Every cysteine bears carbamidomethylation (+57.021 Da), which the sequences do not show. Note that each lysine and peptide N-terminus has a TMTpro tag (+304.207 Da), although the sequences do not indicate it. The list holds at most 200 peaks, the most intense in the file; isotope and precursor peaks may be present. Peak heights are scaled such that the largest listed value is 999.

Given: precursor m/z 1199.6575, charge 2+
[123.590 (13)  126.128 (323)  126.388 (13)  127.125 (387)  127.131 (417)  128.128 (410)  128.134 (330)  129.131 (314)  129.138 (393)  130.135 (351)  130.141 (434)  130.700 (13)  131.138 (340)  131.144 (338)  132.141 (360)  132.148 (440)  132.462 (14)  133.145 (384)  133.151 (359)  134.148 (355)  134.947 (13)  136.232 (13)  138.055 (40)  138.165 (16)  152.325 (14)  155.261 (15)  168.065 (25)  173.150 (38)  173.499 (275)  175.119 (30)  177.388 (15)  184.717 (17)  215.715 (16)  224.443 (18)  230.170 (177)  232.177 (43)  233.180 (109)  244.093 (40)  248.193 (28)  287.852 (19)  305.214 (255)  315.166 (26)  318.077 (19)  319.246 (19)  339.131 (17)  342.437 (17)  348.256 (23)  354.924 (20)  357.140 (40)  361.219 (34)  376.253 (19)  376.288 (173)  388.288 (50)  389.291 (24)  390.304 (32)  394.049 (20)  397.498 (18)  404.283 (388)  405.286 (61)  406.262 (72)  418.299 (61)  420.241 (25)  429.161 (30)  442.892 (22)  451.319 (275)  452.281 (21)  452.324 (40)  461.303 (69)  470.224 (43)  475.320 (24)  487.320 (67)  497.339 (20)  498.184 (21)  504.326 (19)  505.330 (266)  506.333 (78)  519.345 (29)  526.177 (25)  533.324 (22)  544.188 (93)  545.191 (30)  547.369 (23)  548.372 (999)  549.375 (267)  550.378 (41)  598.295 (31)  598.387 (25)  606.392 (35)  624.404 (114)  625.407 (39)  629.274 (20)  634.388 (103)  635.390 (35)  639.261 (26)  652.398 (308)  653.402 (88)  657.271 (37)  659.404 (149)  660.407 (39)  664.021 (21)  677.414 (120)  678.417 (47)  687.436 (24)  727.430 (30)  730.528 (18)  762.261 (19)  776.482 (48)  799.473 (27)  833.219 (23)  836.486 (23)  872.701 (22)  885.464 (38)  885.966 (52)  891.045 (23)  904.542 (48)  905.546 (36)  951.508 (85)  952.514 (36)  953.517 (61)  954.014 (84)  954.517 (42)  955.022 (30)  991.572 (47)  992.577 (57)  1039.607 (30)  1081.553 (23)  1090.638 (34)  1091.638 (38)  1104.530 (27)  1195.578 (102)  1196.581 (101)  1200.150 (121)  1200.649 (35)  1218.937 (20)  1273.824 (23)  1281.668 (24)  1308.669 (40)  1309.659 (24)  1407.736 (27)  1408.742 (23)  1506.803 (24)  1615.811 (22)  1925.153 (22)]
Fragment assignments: y1 451.319, y2 548.372, y3 677.414, y4 776.482, y6 904.542, y7 991.572, y8 1090.638, b1 404.283, b2 505.330, b3 652.398, b5 836.486, b6 951.508, b8 1195.578, b9 1308.669, b10 1407.736, y3-H2O 659.404, b2-H2O 487.320, b3-H2O 634.388, a1 376.288, a3 624.404, internal VSGA 315.166, internal PSDE 429.161, internal PSDED 544.188, internal PSDEDI 657.271, intact tag 305.214, reporter ion 126.128, reporter ion 127.125, reporter ion 127.131, reporter ion 128.128, reporter ion 128.134, reporter ion 129.131, reporter ion 129.138, reporter ion 130.135, reporter ion 130.141, reporter ion 131.138, reporter ion 131.144, reporter ion 132.141, reporter ion 132.148, reporter ion 133.145, reporter ion 133.151, reporter ion 134.148, b1 M+1 405.286, y1 M+1 452.324, b2 M+1 506.333, internal PSDED M+1 545.191, y2 M+1 549.375, y2 M+2 550.378, a3 M+1 625.407, b3-H2O M+1 635.390, b3 M+1 653.402, y3-H2O M+1 660.407, y3 M+1 678.417, y6 M+1 905.546, b6 M+1 952.514, y7 M+1 992.577, y8 M+1 1091.638, b8 M+1 1196.581, b10 M+1 1408.742
Best match: VTFPSDEDIVSGAVEPK - near certain, 99%
Modifications: only the fixed ones; Chemical formula: C95[13C]14H174N20[15N]4O35; Explained intensity: 79%; Bond coverage: 13 of 16; Taxon: Rattus norvegicus

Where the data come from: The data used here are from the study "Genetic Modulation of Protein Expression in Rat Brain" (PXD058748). Species of origin: Rattus norvegicus. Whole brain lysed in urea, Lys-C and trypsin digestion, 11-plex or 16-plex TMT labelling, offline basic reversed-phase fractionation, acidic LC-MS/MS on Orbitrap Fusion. Conditions of this sample: material: whole brain. Digestion of the proteins employed trypsin. Instrument: Orbitrap Fusion (fragmentation by HCD).